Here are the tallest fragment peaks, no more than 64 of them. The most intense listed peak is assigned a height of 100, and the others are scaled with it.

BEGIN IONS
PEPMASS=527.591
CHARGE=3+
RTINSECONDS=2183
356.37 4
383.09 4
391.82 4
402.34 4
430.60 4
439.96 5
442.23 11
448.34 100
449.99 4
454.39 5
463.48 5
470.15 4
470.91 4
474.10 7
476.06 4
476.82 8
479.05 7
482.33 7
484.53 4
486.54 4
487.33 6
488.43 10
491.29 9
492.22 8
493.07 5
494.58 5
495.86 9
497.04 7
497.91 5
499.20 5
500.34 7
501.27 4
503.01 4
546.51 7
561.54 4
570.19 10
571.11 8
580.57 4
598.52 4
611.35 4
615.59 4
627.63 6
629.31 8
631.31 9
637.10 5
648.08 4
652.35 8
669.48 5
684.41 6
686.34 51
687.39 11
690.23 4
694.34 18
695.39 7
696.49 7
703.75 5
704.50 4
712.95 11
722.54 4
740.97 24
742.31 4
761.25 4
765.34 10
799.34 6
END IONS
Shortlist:
* (cam)-RLDEDLAGYC(cam)RR, probability 55%
* RLD(cam)EDLAGYC(cam)RR, probability 15%
Positional isomers that this scan does not fully resolve.
Ions assigned, assuming the first: y3 (491.29); y7(2+) (448.34); y9(2+) (570.19); b3 (442.23); b5 (686.34); b6 (799.34); y5-NH3 (694.34); y6-NH3 (765.34); b5 iso1 (687.39); y5-NH3 iso1 (695.39)

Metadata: Species in the dataset: Mus musculus and Rattus norvegicus. Sample details: material: brain membrane fraction; treatment: affinity purification with anti-RTN4R; method: Orbitrap Elite, CID top10. Digestion protease: trypsin. Fragment m/z values are accurate only to about 0.5.